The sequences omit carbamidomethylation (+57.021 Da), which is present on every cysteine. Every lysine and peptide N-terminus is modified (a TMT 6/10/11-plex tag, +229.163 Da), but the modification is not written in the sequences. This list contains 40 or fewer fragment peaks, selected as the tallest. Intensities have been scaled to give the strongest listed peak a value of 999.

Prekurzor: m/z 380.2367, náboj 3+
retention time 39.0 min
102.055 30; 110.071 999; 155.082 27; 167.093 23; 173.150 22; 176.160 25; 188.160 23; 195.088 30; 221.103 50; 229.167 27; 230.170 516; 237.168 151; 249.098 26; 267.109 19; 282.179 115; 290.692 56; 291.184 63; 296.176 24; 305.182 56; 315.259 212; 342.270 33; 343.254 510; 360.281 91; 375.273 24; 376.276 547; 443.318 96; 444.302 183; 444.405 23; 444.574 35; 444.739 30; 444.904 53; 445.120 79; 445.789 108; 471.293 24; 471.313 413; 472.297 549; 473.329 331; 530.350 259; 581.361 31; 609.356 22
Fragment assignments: {"y1": 376.276, "y2": 473.329, "y2++": 237.168, "y3": 530.350, "b4": 609.356, "a4": 581.361, "cleaved tag": 230.170}
Possible peptides: {"QGPPGPK": 0.60, "PGQPGPK": 0.25}
Observed mass: 1137.688 Da

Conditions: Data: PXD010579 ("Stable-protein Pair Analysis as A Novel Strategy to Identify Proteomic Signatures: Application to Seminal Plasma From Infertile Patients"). Derived from Homo sapiens. Recorded for this sample: material: seminal plasma. The enzyme used for digestion was trypsin. Acquisition details: instrument LTQ Orbitrap Velos, fragmentation HCD.